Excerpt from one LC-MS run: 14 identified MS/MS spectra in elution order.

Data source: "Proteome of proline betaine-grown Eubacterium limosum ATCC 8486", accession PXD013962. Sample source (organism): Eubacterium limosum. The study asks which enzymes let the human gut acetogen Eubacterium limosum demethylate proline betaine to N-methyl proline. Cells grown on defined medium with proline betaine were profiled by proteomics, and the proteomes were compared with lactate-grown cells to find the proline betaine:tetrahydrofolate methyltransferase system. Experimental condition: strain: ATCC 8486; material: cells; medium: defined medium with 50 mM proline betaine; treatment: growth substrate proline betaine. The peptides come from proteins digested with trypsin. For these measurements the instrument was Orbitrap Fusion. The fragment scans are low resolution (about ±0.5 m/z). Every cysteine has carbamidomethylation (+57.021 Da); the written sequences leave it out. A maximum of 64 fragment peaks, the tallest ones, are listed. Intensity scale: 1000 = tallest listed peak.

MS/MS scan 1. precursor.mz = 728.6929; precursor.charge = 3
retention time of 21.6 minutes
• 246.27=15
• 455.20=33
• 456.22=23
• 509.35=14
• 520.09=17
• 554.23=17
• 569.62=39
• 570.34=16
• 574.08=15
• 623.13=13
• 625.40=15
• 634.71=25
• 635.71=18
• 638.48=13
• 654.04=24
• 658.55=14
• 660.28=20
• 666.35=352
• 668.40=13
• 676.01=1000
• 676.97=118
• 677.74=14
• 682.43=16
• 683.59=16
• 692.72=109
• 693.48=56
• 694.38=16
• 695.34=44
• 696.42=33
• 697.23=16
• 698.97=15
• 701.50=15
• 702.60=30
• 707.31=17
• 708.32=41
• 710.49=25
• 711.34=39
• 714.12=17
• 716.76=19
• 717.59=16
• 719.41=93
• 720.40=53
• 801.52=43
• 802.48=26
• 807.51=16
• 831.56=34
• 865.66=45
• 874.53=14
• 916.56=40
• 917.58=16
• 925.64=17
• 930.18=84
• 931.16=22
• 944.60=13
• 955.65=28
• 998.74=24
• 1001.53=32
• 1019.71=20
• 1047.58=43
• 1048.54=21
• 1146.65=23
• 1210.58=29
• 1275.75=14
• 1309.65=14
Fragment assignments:
801.52  y6
916.56  y7
1047.58  y8
1146.65  y9
930.18  y15++
998.74  y16++
666.35  y16+++
695.34  y17+++
455.20  b4
569.62  b10++
692.72  b12++
955.65  b16++
1019.71  b17++
802.48  y6 13C
917.58  y7 13C
1048.54  y8 13C
Possible peptides:
1) TSHEVQKVEVMDYEAYKK: confident
PTMs: none
Share of listed intensity explained: 30%
Backbone bonds with an ion: 10 of 17

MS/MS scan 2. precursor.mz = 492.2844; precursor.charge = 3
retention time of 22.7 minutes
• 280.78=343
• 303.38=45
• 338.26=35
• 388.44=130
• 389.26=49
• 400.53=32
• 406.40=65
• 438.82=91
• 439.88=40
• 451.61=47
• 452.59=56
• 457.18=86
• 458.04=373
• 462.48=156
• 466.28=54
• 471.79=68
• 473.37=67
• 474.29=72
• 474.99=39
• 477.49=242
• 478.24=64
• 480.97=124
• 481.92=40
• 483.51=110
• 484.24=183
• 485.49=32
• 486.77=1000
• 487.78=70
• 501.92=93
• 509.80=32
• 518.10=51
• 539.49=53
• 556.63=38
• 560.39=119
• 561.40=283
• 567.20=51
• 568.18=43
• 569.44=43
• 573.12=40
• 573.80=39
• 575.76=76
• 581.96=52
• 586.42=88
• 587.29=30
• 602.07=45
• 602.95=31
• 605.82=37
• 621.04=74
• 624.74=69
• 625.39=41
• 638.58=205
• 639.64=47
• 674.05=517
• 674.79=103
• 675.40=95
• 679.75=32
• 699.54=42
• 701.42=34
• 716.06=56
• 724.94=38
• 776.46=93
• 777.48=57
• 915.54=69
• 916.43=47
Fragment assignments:
560.39  y5
280.78  y5++
675.40  y6
338.26  y6++
776.46  y7
581.96  y10++
638.58  y11++
674.05  y12++
586.42  b5
699.54  b6
915.54  b8
458.04  b8++
501.92  b9++ or y9++
587.29  b5 13C
777.48  y7 13C
916.43  b8 13C
Possible peptides:
1) KALCLITDSGLKR: confident
PTMs: only the fixed ones
Share of listed intensity explained: 34%
Backbone bonds with an ion: 7 of 12

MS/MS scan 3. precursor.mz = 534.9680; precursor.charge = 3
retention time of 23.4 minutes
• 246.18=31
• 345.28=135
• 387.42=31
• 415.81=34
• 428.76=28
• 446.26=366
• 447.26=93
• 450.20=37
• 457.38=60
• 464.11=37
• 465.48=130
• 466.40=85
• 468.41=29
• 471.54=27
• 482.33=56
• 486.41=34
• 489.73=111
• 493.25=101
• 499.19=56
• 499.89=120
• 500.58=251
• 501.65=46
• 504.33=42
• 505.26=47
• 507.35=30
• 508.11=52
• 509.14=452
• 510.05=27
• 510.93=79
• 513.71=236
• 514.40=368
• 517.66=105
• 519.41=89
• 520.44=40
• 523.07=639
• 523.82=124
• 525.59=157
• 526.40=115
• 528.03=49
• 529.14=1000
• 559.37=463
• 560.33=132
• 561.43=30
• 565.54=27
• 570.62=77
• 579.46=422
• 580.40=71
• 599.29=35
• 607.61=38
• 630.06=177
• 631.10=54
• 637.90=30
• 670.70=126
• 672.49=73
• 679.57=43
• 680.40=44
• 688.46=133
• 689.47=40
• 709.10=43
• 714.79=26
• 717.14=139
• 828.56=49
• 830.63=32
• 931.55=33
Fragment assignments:
246.18  y2
345.28  y3
559.37  y5
672.49  y6
717.14  y13++
931.55  b9
523.07  b10++
630.06  b12++
679.57  b13++
513.71  b10-H2O++
446.26  y4 or b4
579.46  y11++ or b11++
529.14  prec-H2O+++
560.33  y5 13C
Possible peptides:
1) AVM[Oxidation]KPTEGTILTVAR: confident
PTMs: oxidation on M3
Share of listed intensity explained: 49%
Backbone bonds with an ion: 5 of 14

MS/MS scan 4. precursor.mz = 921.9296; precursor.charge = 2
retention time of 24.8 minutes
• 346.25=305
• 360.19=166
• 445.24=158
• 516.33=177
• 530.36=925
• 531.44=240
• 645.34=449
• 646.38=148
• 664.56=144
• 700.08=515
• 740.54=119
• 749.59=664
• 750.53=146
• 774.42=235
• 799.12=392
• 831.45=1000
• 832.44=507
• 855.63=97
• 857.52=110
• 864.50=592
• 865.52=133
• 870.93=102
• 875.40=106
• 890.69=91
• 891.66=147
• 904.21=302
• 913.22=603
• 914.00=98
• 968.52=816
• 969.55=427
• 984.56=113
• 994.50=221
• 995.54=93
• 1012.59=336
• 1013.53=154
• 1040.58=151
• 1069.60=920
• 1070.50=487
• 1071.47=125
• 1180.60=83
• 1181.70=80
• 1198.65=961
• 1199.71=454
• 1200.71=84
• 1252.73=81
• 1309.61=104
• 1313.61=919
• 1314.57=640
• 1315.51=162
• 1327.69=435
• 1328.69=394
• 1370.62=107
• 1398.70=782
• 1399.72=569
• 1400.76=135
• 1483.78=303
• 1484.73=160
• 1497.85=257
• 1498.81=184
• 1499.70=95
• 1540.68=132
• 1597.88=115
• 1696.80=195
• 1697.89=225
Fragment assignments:
360.19  y4
530.36  y6
831.45  y9
968.52  y10
1069.60  y11
1198.65  y12
1327.69  y13
664.56  y13++
1398.70  y14
700.08  y14++
1497.85  y15
749.59  y15++
799.12  y16++
864.50  y17++
346.25  b3
445.24  b4
516.33  b5
875.40  b8
1012.59  b9
1313.61  b12
1370.62  b13
1483.78  b14
1540.68  b15
1597.88  b16
1696.80  b17
1309.61  y13-H2O
740.54  y15-H2O++
855.63  y17-H2O++
857.52  b8-H2O
994.50  b9-H2O
984.56  a9
645.34  b6 or y7
774.42  b7 or y8
1180.60  b11-H2O or y12-H2O
913.22  prec-H2O++
531.44  y6 13C
832.44  y9 13C
969.55  y10 13C
995.54  b9-H2O 13C
1013.53  b9 13C
1070.50  y11 13C
1199.71  y12 13C
1314.57  b12 13C
1328.69  y13 13C
1399.72  y14 13C
1484.73  b14 13C
1498.81  y15 13C
1697.89  b17 13C
Possible peptides:
1) DMVVAEETHGEDGLGGVK: confident
PTMs: none
Share of listed intensity explained: 90%
Backbone bonds with an ion: 15 of 17

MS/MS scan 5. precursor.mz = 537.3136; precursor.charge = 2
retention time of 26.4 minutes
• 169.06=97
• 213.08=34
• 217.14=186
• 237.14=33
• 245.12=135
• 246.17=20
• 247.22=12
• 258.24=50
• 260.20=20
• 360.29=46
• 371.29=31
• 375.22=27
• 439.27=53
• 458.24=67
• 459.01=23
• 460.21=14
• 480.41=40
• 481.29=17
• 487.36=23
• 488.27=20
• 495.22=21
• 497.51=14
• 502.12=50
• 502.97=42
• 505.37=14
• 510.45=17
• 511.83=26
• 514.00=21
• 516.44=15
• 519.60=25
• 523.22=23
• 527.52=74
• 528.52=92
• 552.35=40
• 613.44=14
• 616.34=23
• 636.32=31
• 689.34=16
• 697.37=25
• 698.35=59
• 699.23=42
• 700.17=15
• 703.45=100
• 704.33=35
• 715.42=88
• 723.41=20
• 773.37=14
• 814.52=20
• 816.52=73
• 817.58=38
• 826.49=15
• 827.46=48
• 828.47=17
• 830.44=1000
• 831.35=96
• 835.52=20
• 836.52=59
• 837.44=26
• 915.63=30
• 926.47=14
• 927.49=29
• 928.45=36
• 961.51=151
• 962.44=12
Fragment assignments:
375.22  y3
616.34  y5
703.45  y6
816.52  y7
915.63  y8
258.24  b3
371.29  b4
814.52  b8
927.49  b9
528.52  prec-H2O++
704.33  y6 13C
817.58  y7 13C
Possible peptides:
1) SAVLSQIDLK: probable
PTMs: none
Share of listed intensity explained: 15%
Backbone bonds with an ion: 7 of 9

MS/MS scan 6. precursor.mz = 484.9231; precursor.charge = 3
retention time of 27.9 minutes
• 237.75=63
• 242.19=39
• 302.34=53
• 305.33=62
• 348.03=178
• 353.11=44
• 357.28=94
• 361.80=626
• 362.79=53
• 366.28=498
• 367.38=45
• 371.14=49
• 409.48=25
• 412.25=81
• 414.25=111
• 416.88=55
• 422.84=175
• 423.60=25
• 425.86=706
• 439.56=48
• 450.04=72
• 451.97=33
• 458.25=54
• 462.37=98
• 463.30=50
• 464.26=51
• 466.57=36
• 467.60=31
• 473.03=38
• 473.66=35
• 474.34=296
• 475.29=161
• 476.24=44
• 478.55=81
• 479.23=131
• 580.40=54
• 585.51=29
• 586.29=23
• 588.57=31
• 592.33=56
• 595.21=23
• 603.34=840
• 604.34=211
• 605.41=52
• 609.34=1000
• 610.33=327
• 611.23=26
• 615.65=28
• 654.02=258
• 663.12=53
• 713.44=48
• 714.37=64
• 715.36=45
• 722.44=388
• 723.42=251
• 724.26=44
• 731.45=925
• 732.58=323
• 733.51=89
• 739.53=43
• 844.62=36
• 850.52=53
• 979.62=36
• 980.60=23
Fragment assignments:
474.34  y4
603.34  y5
731.45  y6
366.28  y6++
844.62  y7
422.84  y7++
462.37  b4
609.34  b5
722.44  b6
361.80  b6++
850.52  b7
425.86  b7++
979.62  b8
713.44  y6-H2O
357.28  y6-H2O++
592.33  b5-NH3
654.02  b11++ or y11-H2O++
479.23  prec-H2O+++
604.34  y5 13C
610.33  b5 13C
732.58  y6 13C
980.60  b8 13C
Possible peptides:
1) KGEFFLQEPVMK: confident
PTMs: none
Share of listed intensity explained: 74%
Backbone bonds with an ion: 5 of 11

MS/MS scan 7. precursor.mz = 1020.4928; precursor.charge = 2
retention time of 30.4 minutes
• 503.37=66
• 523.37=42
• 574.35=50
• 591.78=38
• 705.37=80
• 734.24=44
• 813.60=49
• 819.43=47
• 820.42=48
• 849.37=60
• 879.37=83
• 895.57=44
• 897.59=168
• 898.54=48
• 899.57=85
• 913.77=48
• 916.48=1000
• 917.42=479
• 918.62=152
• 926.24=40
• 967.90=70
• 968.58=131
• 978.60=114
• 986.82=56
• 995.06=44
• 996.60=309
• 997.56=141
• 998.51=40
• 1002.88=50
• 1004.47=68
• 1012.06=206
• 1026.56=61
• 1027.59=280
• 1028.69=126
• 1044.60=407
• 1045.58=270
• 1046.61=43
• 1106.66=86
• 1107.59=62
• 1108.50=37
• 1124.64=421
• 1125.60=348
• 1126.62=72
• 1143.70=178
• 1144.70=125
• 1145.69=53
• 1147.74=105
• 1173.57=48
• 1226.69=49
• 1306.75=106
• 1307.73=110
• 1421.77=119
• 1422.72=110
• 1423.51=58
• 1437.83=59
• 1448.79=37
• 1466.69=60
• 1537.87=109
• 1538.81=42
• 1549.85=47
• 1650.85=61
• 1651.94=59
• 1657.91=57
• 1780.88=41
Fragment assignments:
503.37  y4
574.35  y5
705.37  y6
819.43  y7
916.48  y8
1044.60  y9
1143.70  y10
1306.75  y11
1421.77  y12
1549.85  y13
913.77  y15++
897.59  b7
996.60  b8
1124.64  b9
1466.69  b12
1537.87  b13
1650.85  b14
899.57  y8-NH3
1026.56  y9-H2O
1027.59  y9-NH3
879.37  b7-H2O
978.60  b8-H2O
1106.66  b9-H2O
1448.79  b12-H2O
968.58  a8
1307.73  a11
917.42  y8 13C
997.56  b8 13C
1028.69  y9-NH3 13C
1045.58  y9 13C
1125.60  b9 13C
1144.70  y10 13C
1422.72  y12 13C
1538.81  b13 13C
1651.94  b14 13C
Possible peptides:
1) ITEFQDYVQPNMALENK: confident
PTMs: none
Share of listed intensity explained: 77%
Backbone bonds with an ion: 12 of 16

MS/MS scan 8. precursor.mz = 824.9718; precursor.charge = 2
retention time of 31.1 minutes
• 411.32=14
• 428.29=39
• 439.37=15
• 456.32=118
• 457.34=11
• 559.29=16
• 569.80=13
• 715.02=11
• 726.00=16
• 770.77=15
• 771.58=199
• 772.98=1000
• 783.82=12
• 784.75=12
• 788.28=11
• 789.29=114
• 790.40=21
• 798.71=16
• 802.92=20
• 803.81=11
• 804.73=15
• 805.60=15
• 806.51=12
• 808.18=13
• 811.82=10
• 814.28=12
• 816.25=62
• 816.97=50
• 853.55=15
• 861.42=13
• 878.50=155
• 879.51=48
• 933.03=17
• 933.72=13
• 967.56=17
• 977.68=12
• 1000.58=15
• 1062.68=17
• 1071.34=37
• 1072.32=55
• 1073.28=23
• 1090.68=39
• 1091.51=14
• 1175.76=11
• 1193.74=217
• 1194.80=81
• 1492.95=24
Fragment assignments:
771.58  y7
1193.74  y11
1492.95  y14
456.32  b4
878.50  b8
1090.68  b10
428.29  a4
816.25  prec-H2O++
457.34  b4 13C
879.51  b8 13C
1091.51  b10 13C
1194.80  y11 13C
Possible peptides:
1) RGIEPPIDVLPSLSR: probable
PTMs: none
Share of listed intensity explained: 37%
Backbone bonds with an ion: 4 of 14

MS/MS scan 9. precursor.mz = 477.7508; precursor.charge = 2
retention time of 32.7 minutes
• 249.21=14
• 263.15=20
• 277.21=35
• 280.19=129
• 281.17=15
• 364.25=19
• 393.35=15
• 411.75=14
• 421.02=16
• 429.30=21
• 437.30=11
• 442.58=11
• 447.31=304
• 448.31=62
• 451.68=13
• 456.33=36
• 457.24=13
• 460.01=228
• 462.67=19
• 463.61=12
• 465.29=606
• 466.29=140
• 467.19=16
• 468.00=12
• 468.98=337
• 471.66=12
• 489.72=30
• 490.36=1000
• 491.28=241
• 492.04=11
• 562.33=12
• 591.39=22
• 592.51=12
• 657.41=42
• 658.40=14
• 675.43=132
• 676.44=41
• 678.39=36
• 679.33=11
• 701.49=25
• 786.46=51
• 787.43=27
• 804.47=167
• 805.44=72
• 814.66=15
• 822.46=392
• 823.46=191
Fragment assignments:
280.19  y2
490.36  y4
591.39  y5
678.39  y6
277.21  b2
465.29  b4
675.43  b6
822.46  b7
263.15  y2-NH3
447.31  b4-H2O
657.41  b6-H2O
804.47  b7-H2O
468.98  prec-H2O++
448.31  b4-H2O 13C
466.29  b4 13C
491.28  y4 13C
658.40  b6-H2O 13C
676.44  b6 13C
679.33  y6 13C
805.44  b7-H2O 13C
823.46  b7 13C
Possible peptides:
1) YLSTPLFN: confident
PTMs: none
Share of listed intensity explained: 85%
Backbone bonds with an ion: 5 of 7

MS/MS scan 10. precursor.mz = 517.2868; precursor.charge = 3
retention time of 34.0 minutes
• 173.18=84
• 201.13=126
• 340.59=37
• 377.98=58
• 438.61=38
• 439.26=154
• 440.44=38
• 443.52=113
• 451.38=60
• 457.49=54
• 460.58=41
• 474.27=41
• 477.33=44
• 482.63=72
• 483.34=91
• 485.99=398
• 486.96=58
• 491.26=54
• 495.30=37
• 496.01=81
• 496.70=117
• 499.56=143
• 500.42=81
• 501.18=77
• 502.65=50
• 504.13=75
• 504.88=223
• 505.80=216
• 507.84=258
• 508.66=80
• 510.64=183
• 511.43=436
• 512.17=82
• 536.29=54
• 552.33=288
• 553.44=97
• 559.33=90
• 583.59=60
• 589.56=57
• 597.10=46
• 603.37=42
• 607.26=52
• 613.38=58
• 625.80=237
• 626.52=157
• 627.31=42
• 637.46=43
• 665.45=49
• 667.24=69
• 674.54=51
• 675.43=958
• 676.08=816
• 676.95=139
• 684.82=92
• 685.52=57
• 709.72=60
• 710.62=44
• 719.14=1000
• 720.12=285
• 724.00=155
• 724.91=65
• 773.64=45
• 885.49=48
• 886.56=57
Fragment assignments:
439.26  y3
552.33  y4
665.45  y5
625.80  y10++
675.43  y11++
719.14  y12++
201.13  b2
885.49  b8
443.52  b8++
684.82  b12++
173.18  a2
511.43  prec-H2O+++
440.44  y3 13C
553.44  y4 13C
Possible peptides:
1) LSVNEVKDILEKY: confident
PTMs: none
Share of listed intensity explained: 41%
Backbone bonds with an ion: 7 of 12

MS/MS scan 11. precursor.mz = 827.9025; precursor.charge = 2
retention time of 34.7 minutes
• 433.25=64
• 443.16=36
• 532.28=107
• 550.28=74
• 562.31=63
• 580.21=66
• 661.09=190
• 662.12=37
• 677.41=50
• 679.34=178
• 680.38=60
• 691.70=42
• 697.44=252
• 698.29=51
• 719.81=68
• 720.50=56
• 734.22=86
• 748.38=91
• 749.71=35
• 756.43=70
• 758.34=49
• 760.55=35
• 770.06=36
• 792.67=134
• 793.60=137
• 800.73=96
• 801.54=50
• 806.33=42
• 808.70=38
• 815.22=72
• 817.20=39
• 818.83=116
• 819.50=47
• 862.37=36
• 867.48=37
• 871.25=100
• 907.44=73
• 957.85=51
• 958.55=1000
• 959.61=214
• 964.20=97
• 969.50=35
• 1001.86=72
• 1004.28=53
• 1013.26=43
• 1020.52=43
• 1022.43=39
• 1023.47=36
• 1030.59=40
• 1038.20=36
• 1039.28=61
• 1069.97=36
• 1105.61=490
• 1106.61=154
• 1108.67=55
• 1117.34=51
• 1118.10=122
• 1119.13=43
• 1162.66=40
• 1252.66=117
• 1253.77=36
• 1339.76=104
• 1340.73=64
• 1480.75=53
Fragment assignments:
748.38  y6
958.55  y8
1105.61  y9
1252.66  y10
1339.76  y11
550.28  b5
697.44  b6
907.44  b8
1480.75  b13
679.34  b6-H2O
532.28  y4 or b5-H2O
818.83  prec-H2O++
680.38  b6-H2O 13C
698.29  b6 13C
959.61  y8 13C
1106.61  y9 13C
1253.77  y10 13C
1340.73  y11 13C
Possible peptides:
1) TDVSFFPLSEDEIR: confident
PTMs: none
Share of listed intensity explained: 54%
Backbone bonds with an ion: 6 of 13

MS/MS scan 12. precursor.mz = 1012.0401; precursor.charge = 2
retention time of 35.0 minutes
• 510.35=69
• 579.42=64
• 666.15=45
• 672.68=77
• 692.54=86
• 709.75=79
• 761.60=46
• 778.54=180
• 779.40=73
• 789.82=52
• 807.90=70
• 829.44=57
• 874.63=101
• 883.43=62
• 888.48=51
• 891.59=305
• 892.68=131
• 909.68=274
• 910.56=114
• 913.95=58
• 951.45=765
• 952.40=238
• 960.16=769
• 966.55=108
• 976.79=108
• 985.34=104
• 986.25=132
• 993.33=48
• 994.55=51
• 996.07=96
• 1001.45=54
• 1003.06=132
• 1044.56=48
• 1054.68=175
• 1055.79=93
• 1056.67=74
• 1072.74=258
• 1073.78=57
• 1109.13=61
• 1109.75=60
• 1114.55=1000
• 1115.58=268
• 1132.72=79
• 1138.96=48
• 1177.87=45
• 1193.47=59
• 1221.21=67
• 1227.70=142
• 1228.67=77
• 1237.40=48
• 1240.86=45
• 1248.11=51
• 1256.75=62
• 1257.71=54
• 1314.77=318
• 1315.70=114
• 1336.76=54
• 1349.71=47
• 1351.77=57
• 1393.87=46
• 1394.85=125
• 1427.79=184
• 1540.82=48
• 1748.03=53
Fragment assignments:
510.35  y4
951.45  y8
1114.55  y9
1227.70  y10
1314.77  y11
1427.79  y12
1540.82  y13
909.68  b9
1072.74  b10
1748.03  b16
579.42  b6-NH3
692.54  b7-NH3
778.54  b8-H2O
891.59  b9-H2O
1054.68  b10-H2O
1003.06  prec-H2O++
779.40  b8-H2O 13C
910.56  b9 13C
952.40  y8 13C
1055.79  b10-H2O 13C
1073.78  b10 13C
1115.58  y9 13C
1228.67  y10 13C
1315.70  y11 13C
Possible peptides:
1) LLNAAILSLYPNTEAYEK: probable
PTMs: none
Share of listed intensity explained: 60%
Backbone bonds with an ion: 8 of 17

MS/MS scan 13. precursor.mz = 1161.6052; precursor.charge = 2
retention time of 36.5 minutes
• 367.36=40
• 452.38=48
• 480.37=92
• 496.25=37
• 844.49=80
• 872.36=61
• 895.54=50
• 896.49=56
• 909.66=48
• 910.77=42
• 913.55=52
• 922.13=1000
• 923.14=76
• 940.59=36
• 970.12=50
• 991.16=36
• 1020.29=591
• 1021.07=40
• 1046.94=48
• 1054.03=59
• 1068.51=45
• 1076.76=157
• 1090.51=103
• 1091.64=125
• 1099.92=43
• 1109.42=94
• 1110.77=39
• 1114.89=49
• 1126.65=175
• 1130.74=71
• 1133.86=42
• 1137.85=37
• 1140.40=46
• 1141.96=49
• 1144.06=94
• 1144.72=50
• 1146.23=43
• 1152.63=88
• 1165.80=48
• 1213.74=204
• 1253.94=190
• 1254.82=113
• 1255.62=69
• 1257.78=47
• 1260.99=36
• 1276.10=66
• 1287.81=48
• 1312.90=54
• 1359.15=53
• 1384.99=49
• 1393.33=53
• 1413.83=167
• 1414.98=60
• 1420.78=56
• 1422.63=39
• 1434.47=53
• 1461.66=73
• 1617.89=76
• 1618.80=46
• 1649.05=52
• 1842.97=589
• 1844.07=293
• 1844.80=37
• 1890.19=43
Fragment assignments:
896.49  y7
1126.65  y9
1213.74  y10
1413.83  y12
1617.89  y14
1842.97  y16
922.13  y16++
1020.29  y18++
1076.76  y19++
480.37  b5
909.66  b9
1091.64  b11-H2O
452.38  a5
1152.63  prec-H2O++
1414.98  y12 13C
1618.80  y14 13C
1844.07  y16 13C
Possible peptides:
1) IGLPVPQGFTVSTEACIEYLK: probable
PTMs: only the fixed ones
Share of listed intensity explained: 59%
Backbone bonds with an ion: 8 of 20

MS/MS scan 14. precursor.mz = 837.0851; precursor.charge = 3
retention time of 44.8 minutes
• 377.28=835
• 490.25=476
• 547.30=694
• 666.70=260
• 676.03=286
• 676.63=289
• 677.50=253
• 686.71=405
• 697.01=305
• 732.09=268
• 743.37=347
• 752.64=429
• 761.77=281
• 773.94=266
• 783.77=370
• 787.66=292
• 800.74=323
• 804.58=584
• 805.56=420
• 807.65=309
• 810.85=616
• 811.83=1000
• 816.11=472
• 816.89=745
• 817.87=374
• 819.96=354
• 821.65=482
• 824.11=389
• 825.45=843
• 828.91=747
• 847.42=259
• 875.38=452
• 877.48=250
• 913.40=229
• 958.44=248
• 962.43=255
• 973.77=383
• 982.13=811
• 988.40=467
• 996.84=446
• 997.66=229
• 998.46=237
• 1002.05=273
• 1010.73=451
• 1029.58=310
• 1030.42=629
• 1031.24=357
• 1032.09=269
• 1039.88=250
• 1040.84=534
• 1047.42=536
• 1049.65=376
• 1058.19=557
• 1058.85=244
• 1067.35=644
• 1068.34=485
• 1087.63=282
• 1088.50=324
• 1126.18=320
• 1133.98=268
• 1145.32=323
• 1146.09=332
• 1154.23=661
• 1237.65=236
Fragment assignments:
377.28  y3
490.25  y4
547.30  y5
875.38  y8
988.40  y9
732.09  y13++
996.84  y18++
1039.88  y19++
1154.23  y21++
847.42  b8
1047.42  b10
761.77  b14++
982.13  b18++
1010.73  b19++
1087.63  y20-H2O++
Possible peptides:
1) AMDISTDITVLETMLAQEGLTEK: confident
PTMs: none
Share of listed intensity explained: 27%
Backbone bonds with an ion: 10 of 22